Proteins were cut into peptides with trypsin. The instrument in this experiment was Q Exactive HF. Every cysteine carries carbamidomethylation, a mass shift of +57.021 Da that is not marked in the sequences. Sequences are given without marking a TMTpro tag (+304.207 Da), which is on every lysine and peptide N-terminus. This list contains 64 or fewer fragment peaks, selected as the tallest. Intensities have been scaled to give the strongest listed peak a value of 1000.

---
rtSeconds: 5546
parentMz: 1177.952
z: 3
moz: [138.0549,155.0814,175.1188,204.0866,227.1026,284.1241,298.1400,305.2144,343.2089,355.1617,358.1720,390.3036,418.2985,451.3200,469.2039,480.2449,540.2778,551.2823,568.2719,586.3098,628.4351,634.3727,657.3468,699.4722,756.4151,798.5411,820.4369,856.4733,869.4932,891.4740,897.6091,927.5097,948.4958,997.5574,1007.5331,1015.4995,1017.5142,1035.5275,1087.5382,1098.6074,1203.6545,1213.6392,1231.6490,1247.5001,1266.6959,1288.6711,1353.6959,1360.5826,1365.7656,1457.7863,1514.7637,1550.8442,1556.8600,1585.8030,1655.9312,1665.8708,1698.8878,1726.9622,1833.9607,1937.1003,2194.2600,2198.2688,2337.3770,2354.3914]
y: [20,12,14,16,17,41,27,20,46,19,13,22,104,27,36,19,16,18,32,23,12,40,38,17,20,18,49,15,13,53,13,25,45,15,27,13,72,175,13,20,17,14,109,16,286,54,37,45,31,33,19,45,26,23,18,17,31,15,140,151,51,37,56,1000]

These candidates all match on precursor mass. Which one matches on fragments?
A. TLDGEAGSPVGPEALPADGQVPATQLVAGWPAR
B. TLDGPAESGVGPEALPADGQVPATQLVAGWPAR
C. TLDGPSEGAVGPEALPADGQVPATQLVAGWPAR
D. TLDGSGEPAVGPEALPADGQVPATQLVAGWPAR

The peptide is TLDGEAGSPVGPEALPADGQVPATQLVAGWPAR (A). b and y ions matched: 23 for A, 19 for B, 19 for C and 19 for D.

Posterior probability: 98%
Labelled peaks: {"y1": 175.1188, "y3": 343.2089, "y5": 586.3098, "y6": 657.3468, "y7": 756.4151, "y8": 869.4932, "y9": 997.5574, "y10": 1098.6074, "y12": 1266.6959, "y13": 1365.7656, "y15": 1550.8442, "y16": 1665.8708, "y18": 1833.9607, "b3": 634.3727, "b5": 820.4369, "b6": 891.4740, "b7": 948.4958, "b8": 1035.5275, "b10": 1231.6490, "b11": 1288.6711, "b13": 1514.7637, "b14": 1585.8030, "b15": 1698.8878, "b8-H2O": 1017.5142, "b10-H2O": 1213.6392, "a8": 1007.5331, "a10": 1203.6545, "int. GPE": 284.1241, "int. PEA": 298.1400, "int. GPEA": 355.1617, "int. PADGQ": 469.2039, "int. PVGPE": 480.2449, "int. PVGPEA": 551.2823, "int. PADGQV": 568.2719, "whole tag": 305.2144}